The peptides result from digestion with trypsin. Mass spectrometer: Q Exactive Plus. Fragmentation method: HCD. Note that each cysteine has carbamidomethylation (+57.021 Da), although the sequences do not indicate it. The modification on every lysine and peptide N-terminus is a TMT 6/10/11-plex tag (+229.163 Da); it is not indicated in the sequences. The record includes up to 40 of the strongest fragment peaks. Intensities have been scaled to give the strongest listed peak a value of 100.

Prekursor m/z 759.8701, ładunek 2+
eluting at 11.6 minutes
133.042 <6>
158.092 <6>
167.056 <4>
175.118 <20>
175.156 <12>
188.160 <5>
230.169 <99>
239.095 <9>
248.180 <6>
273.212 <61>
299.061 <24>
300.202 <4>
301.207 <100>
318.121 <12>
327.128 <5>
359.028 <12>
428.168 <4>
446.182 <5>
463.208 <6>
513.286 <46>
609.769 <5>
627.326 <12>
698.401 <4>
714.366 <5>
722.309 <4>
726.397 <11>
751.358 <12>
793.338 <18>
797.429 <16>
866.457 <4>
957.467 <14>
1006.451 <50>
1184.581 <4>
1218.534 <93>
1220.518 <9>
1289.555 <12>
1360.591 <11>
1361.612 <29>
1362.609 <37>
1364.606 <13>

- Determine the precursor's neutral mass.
  Neutral mass: 1517.726 Da; formula: (m/z − 1.00728) × 2.

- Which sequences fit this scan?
  APDNVACVQCR
Probability: 99%
Competing matches: none in contention

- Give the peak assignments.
  imm(C(cam)) = 133.042, y1-NH3 = 158.092, y1 = 175.118, whole tag = 230.169, a1 = 273.212, b1 = 301.207, y2-NH3 = 318.121, internal PDN = 327.128, y3-NH3 = 446.182, y3 = 463.208, b3 = 513.286, y10²⁺ = 609.769, b4 = 627.326, a5 = 698.401, y5 = 722.309, b5 = 726.397, prec-NH3²⁺ = 751.358, y6 = 793.338, b6 = 797.429, b7 = 957.467, y8 = 1006.451, b9 = 1184.581, y10 = 1218.534